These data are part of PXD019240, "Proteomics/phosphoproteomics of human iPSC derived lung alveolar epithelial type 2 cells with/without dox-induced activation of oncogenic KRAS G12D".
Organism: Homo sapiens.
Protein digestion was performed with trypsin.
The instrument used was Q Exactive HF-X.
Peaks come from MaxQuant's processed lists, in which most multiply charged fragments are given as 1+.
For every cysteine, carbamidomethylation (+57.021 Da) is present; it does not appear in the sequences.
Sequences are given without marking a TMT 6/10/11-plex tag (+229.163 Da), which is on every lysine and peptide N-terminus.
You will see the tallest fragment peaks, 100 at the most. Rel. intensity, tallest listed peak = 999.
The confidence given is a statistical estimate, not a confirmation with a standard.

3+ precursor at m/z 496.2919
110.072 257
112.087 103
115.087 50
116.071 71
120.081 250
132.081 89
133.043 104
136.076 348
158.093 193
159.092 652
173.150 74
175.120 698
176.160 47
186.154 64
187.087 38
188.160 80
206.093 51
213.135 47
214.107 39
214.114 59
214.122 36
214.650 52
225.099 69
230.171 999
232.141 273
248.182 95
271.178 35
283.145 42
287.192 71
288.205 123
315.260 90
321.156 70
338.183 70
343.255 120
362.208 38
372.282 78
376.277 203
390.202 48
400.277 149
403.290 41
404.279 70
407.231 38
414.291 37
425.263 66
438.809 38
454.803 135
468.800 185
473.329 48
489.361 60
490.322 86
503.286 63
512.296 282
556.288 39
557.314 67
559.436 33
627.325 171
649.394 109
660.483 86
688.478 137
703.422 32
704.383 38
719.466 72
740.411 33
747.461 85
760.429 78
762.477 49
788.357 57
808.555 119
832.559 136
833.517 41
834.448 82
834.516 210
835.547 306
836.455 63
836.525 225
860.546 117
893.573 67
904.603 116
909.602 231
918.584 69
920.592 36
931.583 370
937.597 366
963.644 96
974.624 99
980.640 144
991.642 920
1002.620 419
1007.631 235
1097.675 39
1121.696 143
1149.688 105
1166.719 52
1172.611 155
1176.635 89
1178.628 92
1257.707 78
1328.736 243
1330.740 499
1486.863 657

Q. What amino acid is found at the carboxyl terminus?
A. Arginine, i.e. R.

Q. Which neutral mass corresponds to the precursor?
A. The m/z less the proton mass (1.00728), all multiplied by 3, is 1485.854 Da.

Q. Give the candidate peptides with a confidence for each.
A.
  CKLAAFYR, probability 99%

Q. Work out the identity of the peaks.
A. 230.171 [whole tag], 175.120 [y1], 1486.863 [precursor], 1002.620 [b5], 931.583 [b4], 136.076 [immonium Y], 120.081 [immonium F], 158.093 [y1-NH3], 627.325 [y5], 1121.696 [a6], 860.546 [b3], 1149.688 [b6], 133.043 [immonium C(cam)], 112.087 [immonium R-NH3], 974.624 [a5], 747.461 [b2], 719.466 [a2], 338.183 [y2], 321.156 [y2-NH3], 390.202 [b1], 1097.675 [y7], 556.288 [y4], 362.208 [a1], 740.411 [y6]

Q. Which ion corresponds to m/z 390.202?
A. Ion: b1. m/z: 390.202. Corresponds to the first residue (C), charge 1+.

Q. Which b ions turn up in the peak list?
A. b1, b2, b3, b4, b5 and b6.